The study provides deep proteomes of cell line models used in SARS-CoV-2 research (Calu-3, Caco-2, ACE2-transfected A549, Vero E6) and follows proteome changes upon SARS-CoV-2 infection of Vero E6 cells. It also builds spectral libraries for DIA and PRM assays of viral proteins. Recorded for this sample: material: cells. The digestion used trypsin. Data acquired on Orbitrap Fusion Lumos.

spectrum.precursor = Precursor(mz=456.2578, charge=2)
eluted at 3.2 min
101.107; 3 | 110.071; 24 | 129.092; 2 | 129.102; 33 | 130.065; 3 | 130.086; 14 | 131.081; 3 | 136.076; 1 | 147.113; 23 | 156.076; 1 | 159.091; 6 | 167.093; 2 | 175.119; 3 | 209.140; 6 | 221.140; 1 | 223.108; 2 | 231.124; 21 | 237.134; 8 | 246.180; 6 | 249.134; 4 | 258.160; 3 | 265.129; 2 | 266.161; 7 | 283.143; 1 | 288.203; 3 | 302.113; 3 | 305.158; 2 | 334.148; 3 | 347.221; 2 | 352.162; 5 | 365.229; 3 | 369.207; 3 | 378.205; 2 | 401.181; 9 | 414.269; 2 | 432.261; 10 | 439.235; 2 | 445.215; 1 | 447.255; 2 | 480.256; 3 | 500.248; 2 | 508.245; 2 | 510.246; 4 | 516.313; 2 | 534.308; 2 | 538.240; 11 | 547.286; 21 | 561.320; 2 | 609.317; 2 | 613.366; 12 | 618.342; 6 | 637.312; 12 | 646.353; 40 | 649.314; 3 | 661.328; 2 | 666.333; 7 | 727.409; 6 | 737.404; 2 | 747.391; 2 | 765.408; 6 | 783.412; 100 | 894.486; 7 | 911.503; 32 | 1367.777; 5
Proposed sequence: KHVDWVK, probability 0.99
Calculated monoisotopic mass: 910.5025 Da; Error: -1.6 ppm; Observed mass: 910.501 Da
Labelled peaks: 147.113 (y1), 246.180 (y2), 432.261 (y3), 547.286 (y4), 646.353 (y5), 783.412 (y6), 266.161 (b2), 365.229 (b3), 480.256 (b4), 666.333 (b5), 765.408 (b6), 129.102 (y1-H2O), 130.086 (y1-NH3), 249.134 (b2-NH3), 347.221 (b3-H2O), 649.314 (b5-NH3), 747.391 (b6-H2O), 101.107 (a1), 737.404 (a6), 447.255 (parent-H2O^2+), 911.503 (parent), 209.140 (int(HV-CO)), 237.134 (int(HV)), 302.113 (int(DW)), 352.162 (int(HVD)), 401.181 (int(VDW)), 500.248 (int(VDWV)), 538.240 (int(HVDW)), 110.071 (H immonium), 159.091 (W immonium)